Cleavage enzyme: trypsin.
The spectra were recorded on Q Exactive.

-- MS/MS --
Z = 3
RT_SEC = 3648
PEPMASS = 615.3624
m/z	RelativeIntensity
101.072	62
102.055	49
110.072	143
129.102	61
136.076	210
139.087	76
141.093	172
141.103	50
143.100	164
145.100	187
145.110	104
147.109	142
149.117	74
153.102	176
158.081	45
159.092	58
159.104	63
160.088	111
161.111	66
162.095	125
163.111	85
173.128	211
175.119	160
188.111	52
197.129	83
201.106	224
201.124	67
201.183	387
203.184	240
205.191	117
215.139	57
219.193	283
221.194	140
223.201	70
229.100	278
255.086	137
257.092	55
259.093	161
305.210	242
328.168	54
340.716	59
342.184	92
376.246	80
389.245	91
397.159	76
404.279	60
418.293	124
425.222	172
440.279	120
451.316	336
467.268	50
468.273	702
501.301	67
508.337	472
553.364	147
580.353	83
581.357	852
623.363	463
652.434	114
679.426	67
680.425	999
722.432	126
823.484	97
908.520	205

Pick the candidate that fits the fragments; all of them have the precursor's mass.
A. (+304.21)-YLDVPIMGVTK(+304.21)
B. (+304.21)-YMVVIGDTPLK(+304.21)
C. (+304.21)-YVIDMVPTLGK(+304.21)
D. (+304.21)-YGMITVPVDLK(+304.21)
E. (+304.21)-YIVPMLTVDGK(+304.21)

E, i.e. (+304.21)-YIVPMLTVDGK(+304.21). Count the b and y ions that match: 3 for A, 2 for B, 4 for C, 3 for D and 9 for E.

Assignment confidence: confident, 99%
Fragment ions:
y1: 451.316
y2: 508.337
y3: 623.363
y4: 722.432
y5: 823.484
b1: 468.273
b2: 581.357
b3: 680.425
b5: 908.520
a1: 440.279
a2: 553.364
a3: 652.434
int TV-CO: 173.128
int VP: 197.129
int PM-CO: 201.106
int TV: 201.124
int LT: 215.139
int PM: 229.100
int VPM: 328.168
int PML: 342.184
immonium Y: 136.076
cleaved tag: 305.210